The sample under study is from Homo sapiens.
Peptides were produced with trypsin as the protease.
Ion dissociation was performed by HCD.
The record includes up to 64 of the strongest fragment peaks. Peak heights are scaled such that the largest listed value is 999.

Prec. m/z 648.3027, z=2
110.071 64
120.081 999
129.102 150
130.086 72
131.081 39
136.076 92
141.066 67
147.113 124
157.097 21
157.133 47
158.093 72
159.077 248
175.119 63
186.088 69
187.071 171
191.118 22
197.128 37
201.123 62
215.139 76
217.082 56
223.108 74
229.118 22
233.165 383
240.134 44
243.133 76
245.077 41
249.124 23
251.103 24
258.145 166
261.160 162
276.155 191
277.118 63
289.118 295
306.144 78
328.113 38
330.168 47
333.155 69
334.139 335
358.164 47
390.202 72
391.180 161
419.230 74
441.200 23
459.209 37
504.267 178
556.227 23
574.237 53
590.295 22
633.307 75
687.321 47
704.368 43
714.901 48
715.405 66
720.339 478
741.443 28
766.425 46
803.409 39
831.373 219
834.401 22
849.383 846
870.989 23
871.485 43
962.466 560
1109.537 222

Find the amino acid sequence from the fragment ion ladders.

The precursor at m/z 648.3027 with charge 2+ has a neutral mass of 1294.591 Da.

Starting from water plus a proton (19.018), the y series reads from the C-terminus:
y1 147.113: +128.095 = K
y2 276.155: +129.042 = E
y3 391.180: +115.025 = D
y4 504.267: +113.087 = L/I
y5 633.307: +129.040 = E
y6 720.339: +87.032 = S
y7 849.383: +129.044 = E
y8 962.466: +113.083 = L/I
y9 1109.537: +147.071 = F
The last y ion falls 186.06 short of MH+, which corresponds to perhaps W, or A + D, or E + G (order unknown)

b series, reading in from the N-terminus, initial value a proton (1.007):
b? 187.071: +186.064 = perhaps W, or A + D, or E + G (order unknown)
b? 334.139: +147.068 = F

Reading, N- to C-terminus: <gap 186.064>FLESELDEK (unresolved stretches are given as masses). I and L are not distinguished.

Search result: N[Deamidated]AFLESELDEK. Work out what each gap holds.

186.064 Da is N[Deamidated]A, whose residues add up to 186.064.
Its calculated mass is 1294.593 Da, and the precursor gives 1294.591.

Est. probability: 99%
Identified fragments: 120.081 Imm-F, 129.102 y1-H2O, 130.086 y1-NH3, 147.113 y1, 159.077 a2, 187.071 b2, 201.123 int(LD-CO), 215.139 int(LE-CO), 217.082 int(ES), 229.118 int(LD), 233.165 int(FL-CO), 243.133 int(LE), 245.077 int(DE), 258.145 y2-H2O, 261.160 int(FL), 276.155 y2, 306.144 a3, 330.168 int(LES), 334.139 b3, 390.202 int(FLE), 391.180 y3, 459.209 int(LESE), 504.267 y4, 633.307 y5, 720.339 y6, 831.373 y7-H2O, 849.383 y7, 962.466 y8, 1109.537 y9